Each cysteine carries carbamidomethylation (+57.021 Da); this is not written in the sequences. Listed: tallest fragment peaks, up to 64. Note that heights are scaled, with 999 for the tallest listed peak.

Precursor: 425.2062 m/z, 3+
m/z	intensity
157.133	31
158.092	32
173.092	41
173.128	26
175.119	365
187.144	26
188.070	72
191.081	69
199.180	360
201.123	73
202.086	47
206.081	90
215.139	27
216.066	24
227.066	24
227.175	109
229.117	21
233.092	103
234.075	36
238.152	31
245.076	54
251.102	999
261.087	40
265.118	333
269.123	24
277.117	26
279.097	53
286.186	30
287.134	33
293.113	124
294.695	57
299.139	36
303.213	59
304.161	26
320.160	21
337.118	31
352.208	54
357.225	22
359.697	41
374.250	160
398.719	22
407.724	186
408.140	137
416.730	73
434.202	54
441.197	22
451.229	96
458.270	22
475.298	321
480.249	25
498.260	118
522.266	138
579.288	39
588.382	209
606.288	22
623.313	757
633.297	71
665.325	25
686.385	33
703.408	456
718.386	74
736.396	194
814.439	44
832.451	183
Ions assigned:
- a2, 251.10
- y6, 703.41
- y1, 175.12
- int(YE-CO), 265.12
- y4, 475.30
- y5, 588.38
- y7-H2O²⁺, 407.72
- y7, 832.45
- y3, 374.25
- int(YED), 408.14
- int(YE), 293.11
- y8²⁺, 498.26
- y7²⁺, 416.73
- int(DL-CO), 201.12
- y2, 303.21
- y5²⁺, 294.70
- int(ED), 245.08
- y6²⁺, 352.21
- b2, 279.10
- y7-H2O, 814.44
- int(TA), 173.09
- b2-H2O, 261.09
- y6-NH3, 686.39
- y1-NH3, 158.09
- y4²⁺, 238.15
- y2-NH3, 286.19
- int(LT), 215.14
- int(LT-CO), 187.14
- int(ED-H2O), 227.07
- y3-NH3, 357.23
- y4-NH3, 458.27
- int(DL), 229.12
What it could be:
- DYYEDLTAKR [0.99]
PTMs: none; Formula: C56H84N14O20; Theoretical neutral mass: 1272.5986 Da; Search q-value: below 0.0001; Taxon: Ruegeria pomeroyi; Precursor neutral mass: 1272.597 Da

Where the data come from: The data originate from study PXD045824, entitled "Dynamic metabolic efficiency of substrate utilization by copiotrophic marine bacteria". The study covers Alteromonas macleodii and Ruegeria pomeroyi DSS-3. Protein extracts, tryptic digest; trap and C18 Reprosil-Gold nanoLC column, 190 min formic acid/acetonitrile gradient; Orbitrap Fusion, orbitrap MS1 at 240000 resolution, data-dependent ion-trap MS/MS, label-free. Experimental condition: strain: DSS-3; material: cells; medium: acetate. Protease used: trypsin. The instrument was Orbitrap Fusion.